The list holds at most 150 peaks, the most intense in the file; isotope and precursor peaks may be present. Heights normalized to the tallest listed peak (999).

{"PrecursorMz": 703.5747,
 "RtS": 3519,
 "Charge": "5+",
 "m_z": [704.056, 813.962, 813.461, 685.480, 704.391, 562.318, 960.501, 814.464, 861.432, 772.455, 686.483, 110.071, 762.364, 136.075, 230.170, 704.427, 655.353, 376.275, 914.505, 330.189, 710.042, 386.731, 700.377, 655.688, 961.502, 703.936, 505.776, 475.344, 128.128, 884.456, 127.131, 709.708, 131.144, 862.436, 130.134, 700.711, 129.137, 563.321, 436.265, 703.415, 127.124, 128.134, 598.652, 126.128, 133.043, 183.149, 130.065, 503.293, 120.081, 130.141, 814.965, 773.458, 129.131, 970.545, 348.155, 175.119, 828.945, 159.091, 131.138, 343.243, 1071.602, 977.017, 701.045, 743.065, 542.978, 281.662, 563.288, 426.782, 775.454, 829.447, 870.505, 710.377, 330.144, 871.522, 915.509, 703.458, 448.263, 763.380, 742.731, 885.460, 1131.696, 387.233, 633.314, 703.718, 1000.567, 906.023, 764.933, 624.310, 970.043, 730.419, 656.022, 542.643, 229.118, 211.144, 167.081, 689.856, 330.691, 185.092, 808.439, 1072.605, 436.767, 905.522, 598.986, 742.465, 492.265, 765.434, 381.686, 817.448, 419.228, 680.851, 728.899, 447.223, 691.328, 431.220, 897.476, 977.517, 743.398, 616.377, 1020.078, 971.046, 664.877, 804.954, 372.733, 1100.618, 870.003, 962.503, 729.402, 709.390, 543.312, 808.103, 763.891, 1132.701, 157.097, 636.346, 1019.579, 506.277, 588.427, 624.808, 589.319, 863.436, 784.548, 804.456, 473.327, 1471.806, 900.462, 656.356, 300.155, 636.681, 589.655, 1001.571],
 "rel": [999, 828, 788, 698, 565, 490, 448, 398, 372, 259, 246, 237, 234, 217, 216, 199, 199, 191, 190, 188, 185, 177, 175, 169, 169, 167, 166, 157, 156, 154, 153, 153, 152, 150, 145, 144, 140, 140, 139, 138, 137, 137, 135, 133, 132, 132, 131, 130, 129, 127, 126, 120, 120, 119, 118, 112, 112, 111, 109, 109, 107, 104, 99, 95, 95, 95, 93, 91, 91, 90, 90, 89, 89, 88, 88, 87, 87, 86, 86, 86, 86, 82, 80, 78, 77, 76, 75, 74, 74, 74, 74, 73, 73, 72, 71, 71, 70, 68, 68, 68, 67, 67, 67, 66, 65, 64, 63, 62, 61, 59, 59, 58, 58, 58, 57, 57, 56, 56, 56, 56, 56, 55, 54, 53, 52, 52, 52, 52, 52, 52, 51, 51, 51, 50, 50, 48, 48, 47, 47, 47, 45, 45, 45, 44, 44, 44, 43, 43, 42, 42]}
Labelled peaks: 175.12 -> y1 +R; 503.29 -> y5; 616.38 -> y6 +L; 730.42 -> y7 +N; 817.45 -> y8 +S; 914.51 -> y9 +P; 426.78 -> b4(2+); 828.95 -> b10(2+); 897.48 -> b11(2+) +H; 598.65 -> b11(3+); 636.35 -> b12(3+) +L; 655.35 -> b13(3+) +G; 709.71 -> b14(3+) +Y; 742.73 -> b15(3+) +V; 110.07 -> immonium H; 120.08 -> immonium F; 133.04 -> immonium C(cam); 136.08 -> immonium Y; 159.09 -> immonium W; 230.17 -> intact tag; 126.13 -> reporter; 127.12 -> reporter; 127.13 -> reporter; 128.13 -> reporter; 128.13 -> reporter; 129.13 -> reporter; 129.14 -> reporter; 130.13 -> reporter; 130.14 -> reporter; 131.14 -> reporter; 131.14 -> reporter; 598.99 -> b11(3+) 13C; 636.68 -> b12(3+) 13C; 655.69 -> b13(3+) 13C; 656.02 -> b13(3+) 13C2; 656.36 -> b13(3+) 13C3; 710.04 -> b14(3+) 13C; 710.38 -> b14(3+) 13C2; 743.07 -> b15(3+) 13C; 743.40 -> b15(3+) 13C2; 829.45 -> b10(2+) 13C; 915.51 -> y9 13C
Sequence: (tmt)-K(tmt)AGHPFMWNEHLGYVLTC(cam)PSNLGTGLR, 98%
PTMs: a TMT 6/10/11-plex tag on the N-terminus, a TMT 6/10/11-plex tag on K1 and carbamidomethylation on C18; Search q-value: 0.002

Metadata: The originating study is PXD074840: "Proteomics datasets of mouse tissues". Species: Mus musculus. Recorded for this sample: strain: C57BL/6N; sex: male and female mixed in TMT set. The enzyme used for digestion was trypsin. The instrument was Orbitrap Exploris 240, and the fragmentation method was HCD.